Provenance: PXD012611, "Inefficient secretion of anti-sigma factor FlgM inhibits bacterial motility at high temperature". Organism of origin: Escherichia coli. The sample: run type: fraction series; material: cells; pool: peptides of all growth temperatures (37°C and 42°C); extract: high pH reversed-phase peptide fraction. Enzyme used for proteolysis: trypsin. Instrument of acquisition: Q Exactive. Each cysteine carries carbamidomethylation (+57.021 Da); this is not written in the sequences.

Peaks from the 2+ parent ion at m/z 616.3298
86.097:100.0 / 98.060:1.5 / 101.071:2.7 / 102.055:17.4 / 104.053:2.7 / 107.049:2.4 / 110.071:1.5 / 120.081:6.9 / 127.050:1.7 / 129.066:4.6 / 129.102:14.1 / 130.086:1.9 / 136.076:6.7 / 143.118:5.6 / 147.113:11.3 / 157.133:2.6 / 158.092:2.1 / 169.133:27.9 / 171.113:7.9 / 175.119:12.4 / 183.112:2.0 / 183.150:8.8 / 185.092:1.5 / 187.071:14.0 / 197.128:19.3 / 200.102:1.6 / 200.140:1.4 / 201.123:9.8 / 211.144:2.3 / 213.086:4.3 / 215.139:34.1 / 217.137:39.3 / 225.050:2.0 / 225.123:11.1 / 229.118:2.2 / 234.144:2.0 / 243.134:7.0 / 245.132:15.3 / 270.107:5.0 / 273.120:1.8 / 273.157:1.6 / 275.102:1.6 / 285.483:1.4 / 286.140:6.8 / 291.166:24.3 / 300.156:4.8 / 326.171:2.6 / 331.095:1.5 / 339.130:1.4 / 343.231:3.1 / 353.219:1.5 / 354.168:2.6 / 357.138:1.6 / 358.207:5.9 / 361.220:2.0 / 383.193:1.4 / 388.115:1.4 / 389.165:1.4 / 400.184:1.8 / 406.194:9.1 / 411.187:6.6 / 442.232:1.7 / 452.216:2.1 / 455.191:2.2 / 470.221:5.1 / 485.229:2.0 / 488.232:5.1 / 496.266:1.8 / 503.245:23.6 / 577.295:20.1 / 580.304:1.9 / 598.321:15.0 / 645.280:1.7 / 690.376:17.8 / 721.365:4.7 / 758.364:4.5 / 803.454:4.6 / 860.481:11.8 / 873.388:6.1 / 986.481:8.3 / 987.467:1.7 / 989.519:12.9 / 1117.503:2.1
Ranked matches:
1) EIEGLISESVR [99%]
Modified residues: none
Chemical formula: C52H90N14O20
Calculated monoisotopic mass: 1230.6456 Da
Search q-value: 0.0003
Protein: Methyl-accepting chemotaxis protein III (trg, P05704)
Residues: 424-434
Order not fixed by the main ion series: E1-I2, S7-E8, S9-V10
Peak assignments:
175.119  y1
361.220  y3
577.295  y5
690.376  y6
803.454  y7
860.481  y8
989.519  y9
243.134  b2
158.092  y1-NH3
225.123  b2-H2O
354.168  b3-H2O
411.187  b4-H2O
102.055  a1
215.139  a2
300.156  internal-IEG
86.097  imm(L/I)